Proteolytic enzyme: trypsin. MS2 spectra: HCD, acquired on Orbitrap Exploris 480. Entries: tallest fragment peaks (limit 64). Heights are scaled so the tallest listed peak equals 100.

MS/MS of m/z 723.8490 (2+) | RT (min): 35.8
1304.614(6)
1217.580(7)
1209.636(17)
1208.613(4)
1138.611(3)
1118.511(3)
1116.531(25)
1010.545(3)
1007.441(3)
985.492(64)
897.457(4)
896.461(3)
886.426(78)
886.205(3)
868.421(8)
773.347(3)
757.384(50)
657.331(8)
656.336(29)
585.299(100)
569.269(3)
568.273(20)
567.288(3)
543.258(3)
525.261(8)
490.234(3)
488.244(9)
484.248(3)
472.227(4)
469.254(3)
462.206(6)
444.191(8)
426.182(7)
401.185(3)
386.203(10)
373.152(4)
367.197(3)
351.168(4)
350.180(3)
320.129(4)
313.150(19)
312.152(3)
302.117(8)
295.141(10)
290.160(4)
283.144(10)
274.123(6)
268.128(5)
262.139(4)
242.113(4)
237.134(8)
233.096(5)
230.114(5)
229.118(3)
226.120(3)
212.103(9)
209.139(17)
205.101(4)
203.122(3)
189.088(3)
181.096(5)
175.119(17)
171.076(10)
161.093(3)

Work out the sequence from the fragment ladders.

From precursor m/z 723.8490 and charge 2+, the neutral mass comes to 1445.683 Da.

y ladder as read from the C-terminus, with water plus a proton (19.018) as the base:
y1 175.119: +156.101 = R
y 488.244: +313.125 = a gap, left open
y 585.299: +97.055 = P
y 656.336: +71.037 = A
y 757.384: +101.048 = T
y 886.426: +129.042 = E
y 985.492: +99.066 = V
y 1116.531: +131.039 = M
y 1217.580: +101.049 = T
y 1304.614: +87.034 = S
Difference between MH+ and the last y ion: 142.08 = a gap consistent with A + A

b ladder, read from the N-terminal end, beginning with a proton (1.007):
b 230.114: +229.107 = possibly Q + T (order not shown)
b 462.206: +232.092 = possibly M + T (order not shown)

Partial sequence: <gap 142.08>STMVETAP<gap 313.125>R.

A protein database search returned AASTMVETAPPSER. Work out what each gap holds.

AA weighs 142.074, for the gap of 142.08.
PSE weighs 313.127, for the gap of 313.125.
Calculated mass 1445.682 Da; observed 1445.683 Da.

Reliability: very strong, 99%
Fragment annotation: y5 at 585.299, y8 at 886.426, y9 at 985.492, y7 at 757.384, y6 at 656.336, y10 at 1116.531, y5-17 at 568.273, b4-18 at 313.150, y1 at 175.119, int. ST-18 at 171.076, b3-18 at 212.103, y4 at 488.244, y8-18 at 868.421, int. STM-18 at 302.117, b5-18 at 444.191, y11 at 1217.580, y12 at 1304.614, b5 at 462.206, int. TM at 233.096, b3 at 230.114, int. STM at 320.129, int. TM-28 at 205.101, y5-18 at 567.288, b6-18 at 543.258, b8-18 at 773.347, int. ST-28 at 161.093, int. VE at 229.118, int. ST at 189.088, int. TAPP at 367.197, y9-18^2 at 484.248